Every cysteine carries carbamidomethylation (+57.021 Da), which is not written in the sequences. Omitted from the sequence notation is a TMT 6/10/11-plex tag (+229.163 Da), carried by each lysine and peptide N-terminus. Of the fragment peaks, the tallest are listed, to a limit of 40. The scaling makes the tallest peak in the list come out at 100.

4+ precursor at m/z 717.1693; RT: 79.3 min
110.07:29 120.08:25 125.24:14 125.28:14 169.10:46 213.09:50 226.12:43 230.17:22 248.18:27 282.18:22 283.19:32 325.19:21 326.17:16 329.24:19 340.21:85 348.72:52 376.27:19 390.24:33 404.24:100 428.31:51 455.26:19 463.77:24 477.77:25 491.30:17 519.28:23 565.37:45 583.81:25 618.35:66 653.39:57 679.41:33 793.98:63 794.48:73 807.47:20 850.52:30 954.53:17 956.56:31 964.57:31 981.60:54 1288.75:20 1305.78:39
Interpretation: VVHNQFPDIPALPQVPVLMLRPR
How sure: 0.90
PTMs: only the fixed ones
Calculated mass: 2864.6414 Da
Intensity explained: 80%
Bond coverage: 10 of 22
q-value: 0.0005
From protein: malate synthase (ugl, A0A8C5AK36)
Taxon: Gadus morhua
Labelled peaks: 110.07 imm H, 120.08 imm F, 169.10 int. PA, 213.09 int. PD, 226.12 int. PQ, 230.17 cleaved tag, 282.18 int. IPA, 283.19 b3++, 325.19 int. PQV, 326.17 int. PDI, 329.24 b1, 340.21 b4++, 404.24 b5++, 428.31 b2, 477.77 b6++, 491.30 y8++, 565.37 b3, 583.81 b8++, 653.39 y11++, 679.41 b4, 793.98 y14++, 794.48 y14++ M+1, 807.47 b5, 850.52 y15++, 954.53 b6, 956.56 y17++, 964.57 y8-NH3, 981.60 y8, 1288.75 y11-NH3, 1305.78 y11

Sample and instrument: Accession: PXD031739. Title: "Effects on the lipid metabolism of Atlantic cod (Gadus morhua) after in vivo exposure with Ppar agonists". organism=Gadus morhua. The sample: material: liver. Enzymatic digestion was performed using trypsin. Measured on Q Exactive (HCD).